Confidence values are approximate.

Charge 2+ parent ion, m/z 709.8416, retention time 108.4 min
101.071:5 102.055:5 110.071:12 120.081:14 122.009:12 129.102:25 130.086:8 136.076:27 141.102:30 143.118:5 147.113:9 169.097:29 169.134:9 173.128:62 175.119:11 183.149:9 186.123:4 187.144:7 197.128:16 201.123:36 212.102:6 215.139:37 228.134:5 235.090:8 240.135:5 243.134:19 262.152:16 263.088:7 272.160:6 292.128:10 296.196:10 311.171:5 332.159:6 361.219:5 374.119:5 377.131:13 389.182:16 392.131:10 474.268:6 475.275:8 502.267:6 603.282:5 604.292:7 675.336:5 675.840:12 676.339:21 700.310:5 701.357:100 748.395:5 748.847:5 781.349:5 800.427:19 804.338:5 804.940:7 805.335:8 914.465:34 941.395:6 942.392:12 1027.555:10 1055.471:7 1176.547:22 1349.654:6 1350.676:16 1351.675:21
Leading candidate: EIC[+45.9877]LNVPNEVSR (prob. 99%)
Error: -0.5 ppm
Cleavages seen: 8 of 11
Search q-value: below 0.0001
Source protein: Ribosome biogenesis ATPase RIX7 (RIX7, Q07844)
Protein's organism: Saccharomyces cerevisiae
Observed mass: 1417.669 Da
Marked peaks:
| m/z | ion |
|---|---|
| 701.357 | y6 |
| 215.139 | a2 |
| 914.465 | y8 |
| 1176.547 | y10 |
| 243.134 | b2 |
| 800.427 | y7 |
| 262.152 | y2 |
| 377.131 | int(C[+45.9877]LN) |
| 175.119 | y1 |
| 392.131 | b3 |
| 1027.555 | y9 |
| 374.119 | b3-18 |
| 700.310 | b6-18 |
| 361.219 | y3 |
| 311.171 | int(NVP) |
| 102.055 | a1 |

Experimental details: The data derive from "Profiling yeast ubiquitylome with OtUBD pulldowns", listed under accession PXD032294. Source species: Saccharomyces cerevisiae. The sample: material: whole cell lysate, affinity pulldown eluate; medium: YPD; time: mid-exponential phase. Digestion enzyme: trypsin. MS/MS acquired on Q Exactive.